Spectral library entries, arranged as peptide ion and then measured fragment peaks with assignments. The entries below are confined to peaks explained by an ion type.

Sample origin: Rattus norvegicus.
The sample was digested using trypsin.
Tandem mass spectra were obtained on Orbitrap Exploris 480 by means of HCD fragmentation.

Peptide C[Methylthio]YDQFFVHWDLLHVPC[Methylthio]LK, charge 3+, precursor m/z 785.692
<pre>
110.071;333 "H immonium"
120.081;1000 "F immonium"
122.009;156 "a1+"
129.102;268 "y1-H2O+"
130.086;242 "y1-NH3+"
136.076;423 "Y immonium"
147.113;533 "y1+"
159.092;105 "W immonium"
260.197;228 "y2+"
285.072;776 "a2+"
313.069;146 "b2+"
428.092;99 "b3+"
506.246;559 "y4+"
605.316;133 "y5+"
703.855;124 "y11++"
704.356;160 "y11++ isotope"
742.379;167 "y6+"
826.928;102 "y13++"
855.451;87 "y7+"
900.464;149 "y14++"
955.973;90 "y15-NH3++"
964.484;152 "y15++"
1022.000;293 "y16++"
1269.631;150 "y10+"
1406.687;93 "y11+"
</pre>
Match confidence: confident